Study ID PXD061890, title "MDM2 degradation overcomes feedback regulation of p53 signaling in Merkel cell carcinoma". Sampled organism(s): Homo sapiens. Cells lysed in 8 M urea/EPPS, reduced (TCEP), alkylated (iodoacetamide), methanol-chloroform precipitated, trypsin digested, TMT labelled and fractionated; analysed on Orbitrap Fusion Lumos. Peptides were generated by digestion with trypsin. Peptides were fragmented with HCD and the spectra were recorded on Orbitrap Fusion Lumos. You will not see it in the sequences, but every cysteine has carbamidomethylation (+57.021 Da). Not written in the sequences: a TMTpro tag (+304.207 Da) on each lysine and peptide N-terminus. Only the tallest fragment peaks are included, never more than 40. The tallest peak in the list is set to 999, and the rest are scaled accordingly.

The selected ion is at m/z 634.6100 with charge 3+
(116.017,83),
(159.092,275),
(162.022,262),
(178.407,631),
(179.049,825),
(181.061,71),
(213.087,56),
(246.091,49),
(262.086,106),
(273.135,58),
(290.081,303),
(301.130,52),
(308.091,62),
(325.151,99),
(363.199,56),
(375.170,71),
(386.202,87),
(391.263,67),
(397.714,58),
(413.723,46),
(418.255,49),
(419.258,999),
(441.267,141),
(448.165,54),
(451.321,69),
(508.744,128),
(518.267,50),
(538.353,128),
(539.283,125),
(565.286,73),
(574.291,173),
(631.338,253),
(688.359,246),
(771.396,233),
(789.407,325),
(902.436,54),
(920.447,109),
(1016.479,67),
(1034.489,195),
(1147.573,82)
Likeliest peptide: NPDGTMNLM(ox)NWEC
Chance of being right: 0.90
Competing matches: NPDGTMNLMNW(ox)EC (prob. 0.10)
The fragments leave the site open.
Molecular formula: C72[13C]7H121N19[15N]2O27S3
Calculated monoisotopic mass: 1900.8078 Da
Bond coverage: 9 of 12
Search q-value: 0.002
Order not fixed by the main ion series: P2-D3, M9-W11
What each peak is (first sequence):
ion	m/z
imm(W)	159.092
y1+	179.049
PD internal	213.087
MN internal	246.091
M(ox)N internal	262.086
NW-CO internal	273.135
y2-H2O+	290.081
NW internal	301.130
y2+	308.091
NLM(ox) internal	375.170
a1+	391.263
b1+	419.258
M(ox)NW internal	448.165
b3+	631.338
b4+	688.359
b5-H2O+	771.396
b5+	789.407
b6-H2O+	902.436
b6+	920.447
b7-H2O+	1016.479
b7+	1034.489
b8+	1147.573